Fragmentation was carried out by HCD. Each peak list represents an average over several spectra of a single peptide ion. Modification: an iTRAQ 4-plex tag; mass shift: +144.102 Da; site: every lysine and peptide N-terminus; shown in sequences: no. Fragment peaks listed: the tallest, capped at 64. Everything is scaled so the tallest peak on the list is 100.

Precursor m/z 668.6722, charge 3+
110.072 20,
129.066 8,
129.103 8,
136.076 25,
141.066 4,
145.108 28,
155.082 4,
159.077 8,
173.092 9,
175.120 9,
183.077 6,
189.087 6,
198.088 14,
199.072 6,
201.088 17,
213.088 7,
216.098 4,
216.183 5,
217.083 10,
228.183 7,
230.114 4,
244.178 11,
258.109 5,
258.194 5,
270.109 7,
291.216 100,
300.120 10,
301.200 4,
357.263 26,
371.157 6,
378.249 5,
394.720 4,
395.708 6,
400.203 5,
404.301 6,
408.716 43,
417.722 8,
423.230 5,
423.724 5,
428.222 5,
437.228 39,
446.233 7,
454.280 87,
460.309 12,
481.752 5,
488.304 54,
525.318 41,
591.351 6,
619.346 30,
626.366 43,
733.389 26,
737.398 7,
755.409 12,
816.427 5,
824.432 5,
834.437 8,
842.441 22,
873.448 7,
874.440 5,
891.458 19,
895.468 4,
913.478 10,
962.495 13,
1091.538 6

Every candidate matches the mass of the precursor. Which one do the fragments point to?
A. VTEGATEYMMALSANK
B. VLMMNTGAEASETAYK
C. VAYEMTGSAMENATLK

Option B, VLMMNTGAEASETAYK. Looking at matched b and y ions, we get 2 for A, 16 for B and 3 for C.

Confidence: secure, 99%
Annotation: y1 291.216, y2 454.280, y3 525.318, y4 626.366, y5 755.409, y6 842.441, y7 913.478, b1 244.178, b2 357.263, b3 488.304, b4 619.346, b5 733.389, b6 834.437, b7 891.458, b8 962.495, b9 1091.538, y5-H2O 737.398, y6-H2O 824.432, y7-H2O 895.468, b6-H2O 816.427, b7-H2O 873.448, b7-NH3 874.440, a1 216.183, a3 460.309, a4 591.351, internal-GA 129.066, internal-TG-H2O 141.066, internal-TA-H2O 155.082, internal-TG 159.077, internal-TA 173.092, internal-AE-H2O 183.077, internal-SE-CO 189.087, internal-NT-H2O 198.088, internal-SE-H2O 199.072, internal-AE 201.088, internal-NT 216.098, internal-SE 217.083, internal-TGA 230.114, internal-GAE 258.109, Y immonium 136.076, intact tag 145.108